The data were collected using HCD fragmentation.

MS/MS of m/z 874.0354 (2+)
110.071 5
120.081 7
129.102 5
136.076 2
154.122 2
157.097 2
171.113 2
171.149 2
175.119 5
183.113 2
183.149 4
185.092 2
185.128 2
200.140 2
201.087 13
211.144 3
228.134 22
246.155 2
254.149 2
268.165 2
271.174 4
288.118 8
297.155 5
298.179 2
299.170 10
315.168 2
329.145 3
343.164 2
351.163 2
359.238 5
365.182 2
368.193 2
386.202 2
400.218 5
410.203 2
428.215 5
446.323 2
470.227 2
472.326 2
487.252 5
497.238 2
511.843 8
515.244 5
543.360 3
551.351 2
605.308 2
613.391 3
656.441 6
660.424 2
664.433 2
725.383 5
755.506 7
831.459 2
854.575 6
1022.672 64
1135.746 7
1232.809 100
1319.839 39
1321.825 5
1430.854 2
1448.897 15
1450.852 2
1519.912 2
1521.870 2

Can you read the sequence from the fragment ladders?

In neutral form, the 2+ precursor at m/z 874.0354 has a mass of 1746.056 Da.

The y ladder begins at 19.018 (water plus a proton) and is read from the C-terminus:
y1 175.119: +156.101 = R
y2 246.155: +71.036 = A
y3 359.238: +113.083 = L/I
y4 472.326: +113.088 = L/I
y5 543.360: +71.034 = A
y6 656.441: +113.081 = L/I
y7 755.506: +99.065 = V
y8 854.575: +99.069 = V
y10 1022.672: +168.097 = a gap, perhaps A + P
y11 1135.746: +113.074 = L/I
y12 1232.809: +97.063 = P
y13 1319.839: +87.030 = S
y14 1448.897: +129.058 = E
The last y ion falls 298.17 short of MH+, which corresponds to an unread stretch

b series, reading in from the N-terminus, initial value a proton (1.007):
b? 228.134: +227.127 = a gap, perhaps A + R, or L/I + N, or Q + V
b? 299.170: +71.036 = A
b? 428.215: +129.045 = E
b? 515.244: +87.029 = S
b? 725.383: +210.139 = a gap, perhaps L/I + P

Combined: [gap 227.127]AESPL[gap 168.097]VVLALLAR. These steps give only the mass of each gap. L = Leu or Ile.

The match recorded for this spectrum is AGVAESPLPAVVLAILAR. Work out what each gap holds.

227.127: AGV, 227.127 by calculation
168.097: PA, 168.090 by calculation
The peptide's calculated mass is 1746.040 Da.

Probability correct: 0.90
Labelled peaks: 129.10 (internal-GV-28) | 157.10 (internal-GV) | 171.11 (internal-VA) | 175.12 (y1) | 183.15 (internal-PL-28) | 185.09 (internal-SP) | 185.13 (internal-LA) | 200.14 (a3) | 201.09 (internal-AE) | 211.14 (internal-PL) | 228.13 (b3) | 246.16 (y2) | 268.17 (internal-PAV) | 271.17 (a4) | 288.12 (internal-AES) | 299.17 (b4) | 359.24 (y3) | 400.22 (a5) | 410.20 (b5-18) | 428.22 (b5) | 472.33 (y4) | 487.25 (a6) | 497.24 (b6-18) | 511.84 (y10^2) | 515.24 (b6) | 543.36 (y5) | 551.35 (internal-PAVVLA) | 656.44 (y6) | 660.42 (y13^2) | 725.38 (b8) | 755.51 (y7) | 854.58 (y8) | 1022.67 (y10) | 1135.75 (y11) | 1232.81 (y12) | 1319.84 (y13) | 1430.85 (y14-18) | 1448.90 (y14) | 1519.91 (y15)